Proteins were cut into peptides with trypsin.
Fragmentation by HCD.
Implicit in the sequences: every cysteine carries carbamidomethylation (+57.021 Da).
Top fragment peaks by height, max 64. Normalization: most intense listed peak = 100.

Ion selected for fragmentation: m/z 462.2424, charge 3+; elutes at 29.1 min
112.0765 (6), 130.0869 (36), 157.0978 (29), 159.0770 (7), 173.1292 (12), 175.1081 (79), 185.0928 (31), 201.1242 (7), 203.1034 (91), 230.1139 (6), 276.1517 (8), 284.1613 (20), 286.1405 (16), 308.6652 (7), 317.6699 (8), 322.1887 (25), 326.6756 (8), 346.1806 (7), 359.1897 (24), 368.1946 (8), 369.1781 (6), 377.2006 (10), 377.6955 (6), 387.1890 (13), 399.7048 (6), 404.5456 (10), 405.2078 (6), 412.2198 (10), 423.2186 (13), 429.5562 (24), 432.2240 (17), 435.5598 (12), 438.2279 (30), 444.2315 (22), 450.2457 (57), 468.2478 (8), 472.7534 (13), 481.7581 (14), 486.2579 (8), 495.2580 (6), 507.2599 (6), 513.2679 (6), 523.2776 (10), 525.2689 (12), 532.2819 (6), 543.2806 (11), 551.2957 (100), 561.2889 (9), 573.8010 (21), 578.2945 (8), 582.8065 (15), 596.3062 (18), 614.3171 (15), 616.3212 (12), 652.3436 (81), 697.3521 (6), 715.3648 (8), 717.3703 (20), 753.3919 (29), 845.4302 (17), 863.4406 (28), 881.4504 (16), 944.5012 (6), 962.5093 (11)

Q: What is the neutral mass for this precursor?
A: The m/z less the proton mass (1.00728), all multiplied by 3, is 1383.705 Da.

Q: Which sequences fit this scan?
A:
1) TTTTVGATTTQFR, probability 99%

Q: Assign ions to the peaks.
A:
- y4, 551.30
- b2, 203.10
- y5, 652.34
- a2, 175.11
- y3, 450.25
- b2-H2O, 185.09
- VG internal, 157.10
- y6, 753.39
- y8-H2O, 863.44
- y2, 322.19
- y8-H2O++, 432.22
- b3-H2O, 286.14
- y8, 881.45
- y11-H2O++, 582.81
- b7-H2O, 614.32
- y9-H2O++, 481.76
- b4-H2O, 387.19
- TV-CO internal, 173.13
- b6-H2O, 543.28
- y9-H2O, 962.51
- y6++, 377.20
- b6, 561.29
- y5-H2O++, 317.67
- y4++, 276.15
- y5++, 326.68
- y6-H2O++, 368.19
- b5-H2O, 486.26
- b8-H2O, 715.36
- TV internal, 201.12
- TQ internal, 230.11
- y10-H2O++, 532.28

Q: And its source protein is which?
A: Plexin domain-containing protein 2 (PLXDC2, Q6UX71), residues 392 to 404.

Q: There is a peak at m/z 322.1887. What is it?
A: At m/z 322.1887 the ion is y2, which denotes the last 2 residues (FR), charge 1+.